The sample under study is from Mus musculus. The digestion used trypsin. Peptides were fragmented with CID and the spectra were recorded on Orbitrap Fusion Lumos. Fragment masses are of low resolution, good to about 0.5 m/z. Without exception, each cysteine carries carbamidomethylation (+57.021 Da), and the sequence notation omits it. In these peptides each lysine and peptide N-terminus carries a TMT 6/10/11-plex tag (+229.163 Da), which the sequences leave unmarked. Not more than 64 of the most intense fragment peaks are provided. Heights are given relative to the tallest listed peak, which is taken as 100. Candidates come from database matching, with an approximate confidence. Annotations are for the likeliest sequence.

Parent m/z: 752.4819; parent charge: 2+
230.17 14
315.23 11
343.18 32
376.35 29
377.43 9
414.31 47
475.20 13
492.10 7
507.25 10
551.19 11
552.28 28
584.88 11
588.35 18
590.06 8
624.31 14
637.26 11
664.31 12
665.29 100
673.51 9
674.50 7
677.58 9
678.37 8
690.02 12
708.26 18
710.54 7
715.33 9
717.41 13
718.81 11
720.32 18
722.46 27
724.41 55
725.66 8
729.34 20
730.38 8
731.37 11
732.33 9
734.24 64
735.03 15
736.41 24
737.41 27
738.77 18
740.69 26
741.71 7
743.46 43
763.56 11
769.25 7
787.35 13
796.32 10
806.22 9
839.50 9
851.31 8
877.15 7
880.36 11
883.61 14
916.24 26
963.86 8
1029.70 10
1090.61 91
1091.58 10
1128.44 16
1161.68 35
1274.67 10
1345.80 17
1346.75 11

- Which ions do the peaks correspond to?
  {"y1 +K": 376.35, "y2 +V": 475.20, "y3 +L": 588.35, "y4 +E": 717.41, "y5 +Y": 880.36, "y7 +PL": 1090.61, "y8 +A": 1161.68, "b1 +L": 343.18, "b2 +A": 414.31, "b4 +PL": 624.31, "b5 +Y": 787.35, "a1": 315.23, "p-H2O(2+)": 743.46, "y1 M+1": 377.43, "y7 M+1": 1091.58}

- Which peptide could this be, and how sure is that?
  LAPLYELVK - 99%

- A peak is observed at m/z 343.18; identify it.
  The signal at m/z 343.18 corresponds to b1, namely the first residue (L), charge 1+.

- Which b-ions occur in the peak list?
  b1, b2, b4 and b5.

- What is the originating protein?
  Complement component C7 (C7, D3YXF5), residues 421 to 429.